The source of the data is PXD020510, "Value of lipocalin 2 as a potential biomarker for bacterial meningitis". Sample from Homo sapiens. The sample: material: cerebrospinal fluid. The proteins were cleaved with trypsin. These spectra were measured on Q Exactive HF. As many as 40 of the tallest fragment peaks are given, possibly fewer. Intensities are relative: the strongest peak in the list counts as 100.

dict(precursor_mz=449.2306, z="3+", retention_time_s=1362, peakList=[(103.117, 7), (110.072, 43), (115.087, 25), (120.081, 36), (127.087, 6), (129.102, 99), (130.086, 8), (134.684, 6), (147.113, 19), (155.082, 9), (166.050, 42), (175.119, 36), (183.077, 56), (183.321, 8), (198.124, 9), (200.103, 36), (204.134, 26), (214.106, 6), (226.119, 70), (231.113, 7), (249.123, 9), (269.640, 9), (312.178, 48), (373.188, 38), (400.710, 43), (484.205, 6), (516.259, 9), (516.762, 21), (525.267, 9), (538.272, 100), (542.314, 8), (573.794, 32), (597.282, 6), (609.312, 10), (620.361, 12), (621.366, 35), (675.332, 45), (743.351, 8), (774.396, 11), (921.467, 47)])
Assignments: 175.119 y1 +R; 312.178 y2 +H; 538.272 y4 +PE; 269.640 y4++; 675.332 y5 +H; 774.396 y6 +V; 921.467 y7 +F; 525.267 y8++ +Q; 573.794 y9++ +P; 200.103 b2 +AQ; 516.259 y8-H2O++; 183.077 b2-NH3; 198.124 QP-CO internal; 226.119 QP internal; 373.188 PQF internal; 609.312 PQFVH internal; 110.072 Imm-H; 120.081 Imm-F
Putative IDs:
  AQPQFVHPEHR | very strong
PTMs: none | Formula: C60H88N20O16 | Precursor mass error: +0.9 ppm | Intensity explained: 61% | Cleavages seen: 8 of 10 | Protein's organism: Homo sapiens | Observed mass: 1344.670 Da